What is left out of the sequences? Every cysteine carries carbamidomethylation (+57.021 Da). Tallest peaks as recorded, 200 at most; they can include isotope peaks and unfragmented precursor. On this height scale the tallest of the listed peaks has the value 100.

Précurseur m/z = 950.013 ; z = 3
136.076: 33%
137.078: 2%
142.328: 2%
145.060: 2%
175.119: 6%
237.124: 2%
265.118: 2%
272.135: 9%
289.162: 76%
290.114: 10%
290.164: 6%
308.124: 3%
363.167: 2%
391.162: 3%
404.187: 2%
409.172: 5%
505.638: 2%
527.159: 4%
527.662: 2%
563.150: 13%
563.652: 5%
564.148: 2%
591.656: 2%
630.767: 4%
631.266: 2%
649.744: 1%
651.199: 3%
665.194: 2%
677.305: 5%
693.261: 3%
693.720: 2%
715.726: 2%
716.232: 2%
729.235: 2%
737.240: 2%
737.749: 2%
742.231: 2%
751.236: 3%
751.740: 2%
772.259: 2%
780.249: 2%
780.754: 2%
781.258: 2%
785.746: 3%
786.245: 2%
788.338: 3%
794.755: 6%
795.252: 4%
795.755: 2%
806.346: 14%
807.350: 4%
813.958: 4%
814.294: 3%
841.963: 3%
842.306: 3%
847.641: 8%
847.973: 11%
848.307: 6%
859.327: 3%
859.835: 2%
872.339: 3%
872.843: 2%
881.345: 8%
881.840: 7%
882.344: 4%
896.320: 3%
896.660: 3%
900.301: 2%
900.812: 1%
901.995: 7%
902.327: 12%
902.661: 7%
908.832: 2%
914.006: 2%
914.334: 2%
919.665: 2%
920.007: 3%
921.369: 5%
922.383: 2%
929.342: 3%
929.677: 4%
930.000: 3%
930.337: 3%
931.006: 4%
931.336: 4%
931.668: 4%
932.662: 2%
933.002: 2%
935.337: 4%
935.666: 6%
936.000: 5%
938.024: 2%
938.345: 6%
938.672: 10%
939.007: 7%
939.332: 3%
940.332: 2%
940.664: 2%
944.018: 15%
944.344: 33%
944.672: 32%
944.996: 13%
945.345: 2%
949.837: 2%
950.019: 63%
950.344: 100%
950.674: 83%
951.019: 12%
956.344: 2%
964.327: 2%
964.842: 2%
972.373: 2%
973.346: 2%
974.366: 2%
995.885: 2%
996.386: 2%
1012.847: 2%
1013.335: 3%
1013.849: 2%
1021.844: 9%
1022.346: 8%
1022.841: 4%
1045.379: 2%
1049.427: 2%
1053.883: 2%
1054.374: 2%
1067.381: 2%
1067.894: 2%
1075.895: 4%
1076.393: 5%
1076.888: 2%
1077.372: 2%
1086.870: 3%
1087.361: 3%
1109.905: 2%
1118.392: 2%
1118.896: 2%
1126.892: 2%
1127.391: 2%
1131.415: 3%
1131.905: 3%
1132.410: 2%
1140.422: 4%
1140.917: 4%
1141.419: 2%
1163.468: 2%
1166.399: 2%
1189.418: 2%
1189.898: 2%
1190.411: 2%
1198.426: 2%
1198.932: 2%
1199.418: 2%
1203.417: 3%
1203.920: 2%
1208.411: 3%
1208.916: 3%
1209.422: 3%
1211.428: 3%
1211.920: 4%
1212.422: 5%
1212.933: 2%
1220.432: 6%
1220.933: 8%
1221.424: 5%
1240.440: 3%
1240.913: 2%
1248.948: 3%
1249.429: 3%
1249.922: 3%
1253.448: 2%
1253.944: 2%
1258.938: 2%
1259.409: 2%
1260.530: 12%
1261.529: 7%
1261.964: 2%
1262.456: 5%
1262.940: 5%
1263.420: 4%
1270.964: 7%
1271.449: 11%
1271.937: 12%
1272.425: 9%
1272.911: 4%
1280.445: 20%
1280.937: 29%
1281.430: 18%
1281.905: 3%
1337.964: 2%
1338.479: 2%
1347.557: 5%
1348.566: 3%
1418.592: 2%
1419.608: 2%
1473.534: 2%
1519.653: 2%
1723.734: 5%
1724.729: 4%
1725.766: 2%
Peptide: GSYTCECNDGFTASPNQDECLDNR and a calcium ion in place of two protons (+37.947 Da), position not fixed by the fragments (probable, 90%)
Organism: Homo sapiens
Neutral mass: 2847.017 Da
Interpreted peaks: 289.162 y2, 136.076 Imm-Y, 944.344 parent-17(3+), 944.672 parent-17(3+) iso1, 944.018 parent-18(3+), 806.346 y6, 1260.530 y10, 902.327 y22(3+) iso1, 847.973 y21(3+) iso1, 290.114 b3-18, 272.135 y2-17, 1220.933 y20(2+) iso1, 847.641 y21(3+), 901.995 y22(3+), 902.661 y22(3+) iso2, 1261.529 y10 iso1, 1270.964 y21(2+), 290.164 y2 iso1, 175.119 y1, 848.307 y21(3+) iso2, 1220.432 y20(2+), 677.305 y5, 921.369 y7, 1723.734 y15, 1221.424 y20(2+) iso2, 1347.557 y11, 1212.422 y20-18(2+) iso2, 409.172 b4, 1076.393 y18(2+) iso1, 1262.456 y21-17(2+), 1211.920 y20-18(2+) iso1, 630.767 y10(2+), 1075.895 y18(2+), 1140.917 y19(2+) iso1, 931.006 y23(3+), 931.336 y23(3+) iso1, 1140.422 y19(2+), 807.350 y6 iso1, 1724.729 y15 iso1, 931.668 y23(3+) iso2, 391.162 b4-18, 1131.415 y19-18(2+), 1211.428 y20-18(2+), 1348.566 y11 iso1, 788.338 y6-18, 308.124 b3, 404.187 y3, 1418.592 y12, 631.266 y10(2+) iso1, 1067.381 y18-17(2+), 1261.964 y21-18(2+), 1049.427 y8, 1141.419 y19(2+) iso2, 265.118 YT internal, 237.124 YT-28 internal, 1076.888 y18(2+) iso2, 1519.653 y13, 995.885 y17(2+), 145.060 b2, 1163.468 y9, 1212.933 y20-18(2+) iso3, 137.078 Imm-Y iso1, 996.386 y17(2+) iso1

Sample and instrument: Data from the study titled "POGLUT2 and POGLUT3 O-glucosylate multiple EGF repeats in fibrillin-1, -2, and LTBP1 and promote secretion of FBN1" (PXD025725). Taxonomy: Homo sapiens. The study maps O-glucosylation of EGF repeats on fibrillin-1, fibrillin-2 and LTBP1 by the O-glucosyltransferases POGLUT2 and POGLUT3. Endogenous FBN1 immunoprecipitated from primary dermal fibroblast medium and recombinant protein fragments expressed in wild-type or POGLUT2/3 double-knockout HEK293T cells were digested and analysed by LC-MS/MS to find and quantify modified peptides. Experimental condition: strain: HEK293T; material: recombinant protein purified from conditioned medium; genotype: wild type; protein: FBN1 C-terminal fragment. Digestion was done with trypsin. Data were collected with HCD fragmentation on Q Exactive.